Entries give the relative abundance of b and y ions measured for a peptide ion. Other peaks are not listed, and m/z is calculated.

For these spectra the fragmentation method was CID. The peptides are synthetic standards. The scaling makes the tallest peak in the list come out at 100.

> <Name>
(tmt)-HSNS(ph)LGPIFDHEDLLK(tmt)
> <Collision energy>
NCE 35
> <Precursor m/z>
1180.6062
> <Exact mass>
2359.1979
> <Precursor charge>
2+
M/Z,rel_int [%],Ion
367.229,4,b1
376.276,20,y1
454.261,7,b2
489.360,7,y2
568.304,8,b3
602.444,43,y3
689.324,2,b10^2
717.471,12,y4
756.917,2,y11^2
813.459,3,y12^2
822.374,6,b12^2
846.513,15,y5
848.386,7,b5
896.958,6,y13^2
905.408,13,b6
936.430,5,b14^2
983.572,100,y6
992.972,50,b15^2
997.495,5,y15^2
1002.461,4,b7
1098.599,21,y7
1115.545,24,b8
1245.668,12,y8
1262.613,5,b9
1358.752,1,y9
1377.640,37,b10
1455.804,12,y10
1512.826,26,y11
1514.699,11,b11
1625.910,13,y12
1643.742,3,b12
1758.769,11,b13
1792.908,1,y13
1984.937,9,b15
1993.983,3,y15

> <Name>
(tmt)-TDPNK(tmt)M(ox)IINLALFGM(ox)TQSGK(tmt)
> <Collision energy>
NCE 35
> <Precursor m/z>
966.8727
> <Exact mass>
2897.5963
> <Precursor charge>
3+
M/Z,rel_int [%],Ion
376.276,12,y1
433.297,18,y2
446.245,71,b2
520.329,35,y3
581.321,6,b6^2
637.863,12,b7^2
648.388,24,y4
694.405,24,b8^2
749.435,35,y5
751.426,35,b9^2
807.968,71,b10^2
843.487,88,b11^2
896.471,18,y6
900.029,94,b12^2
943.010,6,y15^2
953.492,59,y7
973.563,24,b13^2
1002.074,29,b14^2
1075.591,29,b15^2
1100.561,53,y8
1126.115,24,b16^2
1190.144,29,b17^2
1213.645,29,y9
1227.187,100,y18^2
1233.661,18,b18^2
1262.171,6,b19^2
1284.682,24,y10
1387.802,6,b8
1397.766,6,y11
1511.809,12,y12

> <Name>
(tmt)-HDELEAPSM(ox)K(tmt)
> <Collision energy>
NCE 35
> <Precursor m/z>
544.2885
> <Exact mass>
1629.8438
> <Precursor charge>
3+
M/Z,rel_int [%],Ion
262.159,1,y2^2
305.675,4,y3^2
354.202,100,y4^2
362.695,6,b4^2
376.276,11,y1
389.720,42,y5^2
427.216,18,b5^2
454.241,4,y6^2
462.735,77,b6^2
482.256,2,b2
510.783,2,y7^2
511.261,9,b7^2
523.311,16,y2
554.777,2,b8^2
610.343,9,y3
611.299,6,b3
628.295,4,b9^2
707.396,37,y4
724.383,4,b4
778.433,3,y5
853.425,20,b5
924.462,49,b6

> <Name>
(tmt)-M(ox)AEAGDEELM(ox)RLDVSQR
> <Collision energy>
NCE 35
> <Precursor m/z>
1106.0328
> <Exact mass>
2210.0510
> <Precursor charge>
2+
M/Z,rel_int [%],Ion
489.278,100,y4
820.371,75,b6
1391.695,100,y11
1722.788,75,b13

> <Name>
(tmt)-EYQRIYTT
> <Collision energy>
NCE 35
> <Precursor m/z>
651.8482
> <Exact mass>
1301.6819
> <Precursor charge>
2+
M/Z,rel_int [%],Ion
221.113,3,y2
359.213,19,b1
384.177,2,y3
403.722,47,b4^2
460.264,11,b5^2
472.745,2,y7^2
497.261,2,y4
522.276,17,b2
541.795,30,b6^2
592.319,100,b7^2
781.420,7,y6
806.436,5,b4
919.520,4,b5
944.484,28,y7
1082.583,6,b6
1183.631,1,b7

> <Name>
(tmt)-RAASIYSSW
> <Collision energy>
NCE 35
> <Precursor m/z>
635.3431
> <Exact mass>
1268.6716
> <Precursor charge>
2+
M/Z,rel_int [%],Ion
205.097,14,y1
292.129,22,y2
308.192,5,b4^2
364.734,11,b5^2
379.161,3,y3
386.271,4,b1
446.266,34,b6^2
457.308,3,b2
489.782,45,b7^2
528.346,6,b3
533.298,68,b8^2
542.225,100,y4
615.378,8,b4
728.462,24,b5
891.525,39,b6
978.557,24,b7
1065.589,22,b8

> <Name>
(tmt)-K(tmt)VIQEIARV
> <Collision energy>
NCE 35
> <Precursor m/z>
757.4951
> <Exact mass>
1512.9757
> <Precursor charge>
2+
M/Z,rel_int [%],Ion
274.187,2,y2
345.224,2,y3
458.309,31,y4
464.285,6,y8^2
528.845,46,b5^2
585.387,39,b6^2
587.428,33,b1
620.905,46,b7^2
686.497,17,b2
698.956,100,b8^2
715.410,9,y6
799.581,9,b3
828.494,11,y7
927.639,31,b4
1056.682,36,b5
1169.766,8,b6
1240.803,8,b7

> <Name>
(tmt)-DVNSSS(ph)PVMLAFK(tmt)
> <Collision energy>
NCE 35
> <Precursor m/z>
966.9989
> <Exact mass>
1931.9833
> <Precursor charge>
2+
M/Z,rel_int [%],Ion
345.197,20,b1
376.276,47,y1
444.266,8,b2
469.291,1,y6^2
523.344,27,y2
558.308,9,b3
594.381,19,y3
601.316,4,y8^2
644.832,4,y9^2
645.341,13,b4
688.348,6,y10^2
707.465,17,y4
732.373,11,b5
745.370,3,y11^2
794.904,10,y12^2
838.506,29,y5
899.371,22,b6
937.574,20,y6
996.424,3,b7
1034.627,100,y7
1095.492,6,b8
1201.625,3,y8
1226.533,5,b9
1288.657,4,y9
1339.617,7,b10
1375.689,3,y10
1410.654,5,b11
1489.732,3,y11
1557.722,7,b12
1588.801,4,y12

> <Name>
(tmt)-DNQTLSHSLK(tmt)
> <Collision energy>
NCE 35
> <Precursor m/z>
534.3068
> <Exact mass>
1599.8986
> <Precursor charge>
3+
M/Z,rel_int [%],Ion
345.197,9,b1
357.229,26,y4^2
376.276,42,y1
400.745,17,y5^2
457.287,4,y6^2
459.240,4,b2
489.360,60,y2
507.811,5,y7^2
513.264,42,b7^2
556.780,48,b8^2
571.840,1,y8^2
576.392,100,y3
587.299,14,b3
613.322,8,b9^2
628.862,5,y9^2
688.346,24,b4
713.451,25,y4
800.483,18,y5
801.430,40,b5
888.462,43,b6
913.567,2,y6

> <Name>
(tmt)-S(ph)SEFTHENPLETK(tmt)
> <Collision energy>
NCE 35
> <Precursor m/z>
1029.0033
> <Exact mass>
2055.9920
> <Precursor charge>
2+
M/Z,rel_int [%],Ion
376.276,37,y1
397.169,6,b1
465.777,1,y6^2
477.323,24,y2
484.201,5,b2
499.713,2,b6^2
530.298,5,y7^2
564.234,1,b7^2
598.827,3,y8^2
606.366,8,y3
613.243,7,b3
621.255,2,b8^2
669.782,3,b9^2
719.450,6,y4
722.885,3,y10^2
726.324,2,b10^2
760.312,14,b4
787.407,4,y11^2
790.845,3,b11^2
816.503,49,y5
830.923,6,y12^2
841.369,100,b12^2
861.359,3,b5
930.546,53,y6
998.418,21,b6
1059.588,16,y7
1127.461,18,b7
1196.647,21,y8
1241.504,14,b8
1297.695,10,y9
1444.763,12,y10
1451.641,3,b10
1573.806,3,y11
1580.683,5,b11
1660.838,4,y12
1681.731,1,b12

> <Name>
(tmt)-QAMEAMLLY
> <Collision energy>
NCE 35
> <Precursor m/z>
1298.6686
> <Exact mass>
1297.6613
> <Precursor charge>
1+
M/Z,rel_int [%],Ion
429.266,17,b2
560.306,31,b3
689.349,31,b4
760.386,46,b5
891.427,83,b6
1004.511,100,b7
1117.595,77,b8